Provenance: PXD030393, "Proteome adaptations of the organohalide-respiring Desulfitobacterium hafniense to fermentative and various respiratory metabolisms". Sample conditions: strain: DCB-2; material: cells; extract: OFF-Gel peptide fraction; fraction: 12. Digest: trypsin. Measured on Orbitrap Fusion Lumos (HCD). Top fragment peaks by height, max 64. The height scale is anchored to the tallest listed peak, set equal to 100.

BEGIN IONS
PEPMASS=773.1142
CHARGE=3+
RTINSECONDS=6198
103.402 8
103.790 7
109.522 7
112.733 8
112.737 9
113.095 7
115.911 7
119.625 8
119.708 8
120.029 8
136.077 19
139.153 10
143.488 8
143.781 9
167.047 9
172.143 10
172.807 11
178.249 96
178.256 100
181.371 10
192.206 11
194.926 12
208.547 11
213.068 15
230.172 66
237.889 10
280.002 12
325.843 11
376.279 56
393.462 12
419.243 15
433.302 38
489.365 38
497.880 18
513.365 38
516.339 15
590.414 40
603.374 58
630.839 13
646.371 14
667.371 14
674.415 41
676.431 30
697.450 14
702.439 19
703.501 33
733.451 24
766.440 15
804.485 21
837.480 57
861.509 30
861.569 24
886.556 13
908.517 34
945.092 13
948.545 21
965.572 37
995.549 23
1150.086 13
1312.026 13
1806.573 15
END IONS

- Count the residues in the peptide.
  Number of residues: 18.

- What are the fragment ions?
  136.077  Y immonium
230.172  whole tag
376.279  y1
489.365  y2
590.414  y3
603.374  b3
674.415  b4
703.501  y4
837.480  b5
861.569  y6
908.517  b6
995.549  b7

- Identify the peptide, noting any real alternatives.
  {"(tmt)-PIYAYASSTTTASALTLK(tmt)": "99%"}

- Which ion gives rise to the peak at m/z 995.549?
  The ion b7 gives the peak at m/z 995.549; it corresponds to the first 7 residues (PIYAYAS), charge 1+.

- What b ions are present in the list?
  b3, b4, b5, b6 and b7.

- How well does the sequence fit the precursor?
  By calculation the m/z is 773.1067, which means an error of +9.7 ppm.

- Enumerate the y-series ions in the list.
  y1, y2, y3, y4 and y6.